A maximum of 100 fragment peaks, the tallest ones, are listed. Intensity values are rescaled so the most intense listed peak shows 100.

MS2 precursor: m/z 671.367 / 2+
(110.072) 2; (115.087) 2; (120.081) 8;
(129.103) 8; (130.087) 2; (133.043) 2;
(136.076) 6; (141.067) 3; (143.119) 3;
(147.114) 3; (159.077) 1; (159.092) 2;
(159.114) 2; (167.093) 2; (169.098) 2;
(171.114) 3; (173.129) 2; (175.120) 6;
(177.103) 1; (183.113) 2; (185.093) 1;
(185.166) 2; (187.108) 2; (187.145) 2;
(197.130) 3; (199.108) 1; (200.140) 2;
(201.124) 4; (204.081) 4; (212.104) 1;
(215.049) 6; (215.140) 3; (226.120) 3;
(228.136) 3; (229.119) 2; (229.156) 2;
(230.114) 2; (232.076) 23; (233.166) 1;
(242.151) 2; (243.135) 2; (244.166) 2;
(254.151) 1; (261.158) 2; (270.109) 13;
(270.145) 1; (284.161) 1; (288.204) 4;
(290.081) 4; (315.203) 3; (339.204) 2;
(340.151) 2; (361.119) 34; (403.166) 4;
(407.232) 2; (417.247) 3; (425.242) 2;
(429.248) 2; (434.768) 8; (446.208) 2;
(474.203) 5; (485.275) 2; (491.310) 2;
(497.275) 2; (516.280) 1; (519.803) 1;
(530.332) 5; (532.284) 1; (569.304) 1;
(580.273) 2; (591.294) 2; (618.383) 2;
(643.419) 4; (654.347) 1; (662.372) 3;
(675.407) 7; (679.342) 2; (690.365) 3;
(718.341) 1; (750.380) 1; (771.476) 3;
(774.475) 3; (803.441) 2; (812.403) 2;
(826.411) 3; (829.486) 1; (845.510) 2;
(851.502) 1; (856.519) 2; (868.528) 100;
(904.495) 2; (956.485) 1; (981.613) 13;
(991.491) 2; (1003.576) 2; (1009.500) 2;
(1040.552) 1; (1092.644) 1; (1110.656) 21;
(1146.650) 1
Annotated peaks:
175.12 y1+ +R
288.20 y2+ +L
417.25 y3+ +E
530.33 y4+ +I
643.42 y5+ +I
771.48 y6+ +Q
868.53 y7+ +P
434.77 y7++
981.61 y8+ +L
491.31 y8++
1110.66 y9+ +E
232.08 b2+ +AC[Carbamidomethyl]
361.12 b3+ +E
474.20 b4+ +L
812.40 b7+ +PQI
851.50 y7-NH3+
1092.64 y9-H2O+
204.08 a2+
446.21 a4+
215.14 EL-CO internal
226.12 PQ internal
242.15 QI internal
243.14 EL internal
290.08 C[Carbamidomethyl]E internal
339.20 LPQ internal
403.17 C[Carbamidomethyl]EL internal
133.04 imm C(cam)
Proposed peptide: AC[Carbamidomethyl]ELPQIIELR - 99%
Molecular formula: C58H100N16O18S
Calculated monoisotopic mass: 1340.7122 Da
Intensity explained: 60%
Order taken from the database: A1-C2

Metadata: The sample was digested using trypsin. Instrument: Orbitrap Fusion Lumos; fragmentation: HCD.